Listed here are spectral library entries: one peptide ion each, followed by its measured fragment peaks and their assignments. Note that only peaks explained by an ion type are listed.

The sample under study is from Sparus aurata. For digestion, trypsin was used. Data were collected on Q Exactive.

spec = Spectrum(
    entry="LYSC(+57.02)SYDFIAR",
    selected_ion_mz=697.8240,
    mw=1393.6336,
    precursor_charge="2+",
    mzs=np.array([120.080, 133.043, 136.075, 158.092, 175.118, 246.155, 249.159, 277.154, 364.183, 506.307, 621.334, 784.396, 871.427, 1031.454, 1118.489, 1281.558]),
    intensities=np.array([3054, 968, 10000, 463, 2612, 978, 6724, 2065, 527, 2302, 1045, 1738, 3809, 1506, 6787, 693]),
    annotation=["F immonium", "C(cam) immonium", "Y immonium", "y1-NH3", "y1", "y2", "a2", "b2", "b3", "y4", "y5", "y6", "y7", "y8", "y9", "y10"]
)
ID confidence: 99%

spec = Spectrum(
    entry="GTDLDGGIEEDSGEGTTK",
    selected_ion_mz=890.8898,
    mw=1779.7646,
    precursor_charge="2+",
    mzs=np.array([129.102, 130.086, 131.081, 141.065, 147.112, 159.076, 199.071, 201.122, 217.081, 228.133, 229.117, 230.076, 230.149, 244.092, 248.159, 256.091, 274.102, 286.139, 343.158, 344.144, 349.208, 357.176, 359.190, 369.177, 387.185, 388.219, 389.127, 406.227, 474.219, 484.201, 502.211, 535.273, 541.227, 592.290, 598.243, 616.253, 661.311, 679.322, 701.346, 711.328, 729.341, 794.347, 840.373, 858.386, 905.382, 923.390, 1034.423, 1052.432, 1165.516, 1222.535, 1261.556, 1262.554, 1279.558, 1376.585, 1377.590, 1394.585, 1507.676]),
    intensities=np.array([1913, 854, 623, 3088, 1687, 1134, 670, 2559, 457, 450, 1821, 1021, 365, 616, 1816, 7583, 7749, 360, 948, 1201, 724, 498, 2155, 628, 1205, 760, 1010, 3740, 424, 1224, 1337, 665, 833, 2086, 1366, 1178, 352, 3801, 564, 1300, 443, 3279, 341, 406, 950, 4329, 1842, 10000, 2576, 3599, 743, 830, 6904, 657, 823, 6006, 376]),
    annotation=["y1-H2O", "y1-NH3", "a2", "b2-H2O", "y1", "b2", "int(TD-H2O)", "int(DL-CO)", "int(TD)", "int(GGI)", "int(DL)", "int(DGG)", "y2-H2O", "int(GEG)", "y2", "b3-H2O", "b3", "int(LDG)", "int(LDGG)", "int(DLD)", "y3", "int(GGIE)", "a4", "b4-H2O", "b4", "y4-H2O", "int(EDSG)", "y4", "a5", "b5-H2O", "b5", "y5", "b6-H2O", "y6", "b7-H2O", "b7", "y7-H2O", "y7", "a8", "b8-H2O", "b8", "y8", "b9-H2O", "b9", "y9-H2O", "y9", "y10-H2O", "y10", "y11", "y12", "y13-H2O", "y13-H2O isotope", "y13", "y14-H2O", "y14-H2O isotope", "y14", "y15"]
)
ID confidence: 99%

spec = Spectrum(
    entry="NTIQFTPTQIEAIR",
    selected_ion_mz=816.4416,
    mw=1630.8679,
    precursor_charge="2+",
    mzs=np.array([120.080, 175.118, 188.102, 198.086, 216.097, 301.185, 309.154, 311.169, 327.164, 329.180, 359.238, 439.228, 464.263, 488.281, 643.344, 927.520, 1028.569, 1175.636, 1285.684, 1286.671, 1303.696]),
    intensities=np.array([3132, 3533, 2576, 2874, 7017, 890, 731, 3711, 1127, 1956, 748, 654, 746, 699, 1130, 10000, 5845, 7036, 712, 1162, 4983]),
    annotation=["F immonium", "y1", "a2", "b2-H2O", "b2", "a3", "int(PTQ-H2O)", "b3-H2O", "int(PTQ)", "b3", "y3", "b4-H2O", "y8 2+", "y4", "y11-H2O 2+", "y8", "y9", "y10", "y11-H2O", "y11-NH3", "y11"]
)
ID confidence: 99%